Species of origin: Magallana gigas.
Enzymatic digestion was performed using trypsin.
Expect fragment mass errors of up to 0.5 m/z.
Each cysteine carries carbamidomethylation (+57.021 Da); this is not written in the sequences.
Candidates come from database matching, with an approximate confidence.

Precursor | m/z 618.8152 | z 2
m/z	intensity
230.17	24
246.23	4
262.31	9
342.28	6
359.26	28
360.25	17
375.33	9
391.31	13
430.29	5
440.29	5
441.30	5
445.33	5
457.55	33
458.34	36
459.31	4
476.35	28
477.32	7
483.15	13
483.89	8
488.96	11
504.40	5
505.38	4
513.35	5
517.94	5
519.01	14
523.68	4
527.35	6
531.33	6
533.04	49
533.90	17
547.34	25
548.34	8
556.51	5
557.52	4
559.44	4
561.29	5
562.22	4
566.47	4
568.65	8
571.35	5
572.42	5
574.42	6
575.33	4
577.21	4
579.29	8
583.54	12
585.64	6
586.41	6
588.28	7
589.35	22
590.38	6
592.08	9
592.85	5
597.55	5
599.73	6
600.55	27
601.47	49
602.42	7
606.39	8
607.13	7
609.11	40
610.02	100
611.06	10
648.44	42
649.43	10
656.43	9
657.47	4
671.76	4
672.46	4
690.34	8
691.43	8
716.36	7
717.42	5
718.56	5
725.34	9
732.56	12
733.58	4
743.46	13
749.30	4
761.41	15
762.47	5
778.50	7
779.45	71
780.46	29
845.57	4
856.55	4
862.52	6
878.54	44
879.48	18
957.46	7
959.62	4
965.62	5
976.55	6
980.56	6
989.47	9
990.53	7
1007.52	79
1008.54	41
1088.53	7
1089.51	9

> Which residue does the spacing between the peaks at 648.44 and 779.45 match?
Observed difference: 131.01. Matching residue: methionine (M). Residue mass: 131.04.

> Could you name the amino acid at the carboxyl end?
Arginine (R)

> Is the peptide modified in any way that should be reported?
None.

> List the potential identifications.
TQEVMTATISR
ID confidence: firm

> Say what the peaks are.
y2	262.31
y3	375.33
y4	476.35
y5	547.34
y6	648.44
y7	779.45
y8	878.54
y9	1007.52
y10²⁺	568.65
b2	230.17
b3	359.26
b4	458.34
b5	589.35
b6	690.34
b7	761.41
b8	862.52
b3-NH3	342.28
b4-H2O	440.29
b4-NH3	441.30
b5-H2O	571.35
b7-H2O	743.46
b9-H2O	957.46
a4	430.29
a5	561.29
prec-H2O²⁺	610.02
y4 isotope	477.32
y5 isotope	548.34
b5 isotope	590.38
y6 isotope	649.43
y7 isotope	780.46
y8 isotope	879.48
y9 isotope	1008.54

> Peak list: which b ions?
b2, b3, b4, b5, b6, b7 and b8.

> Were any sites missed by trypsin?
None present.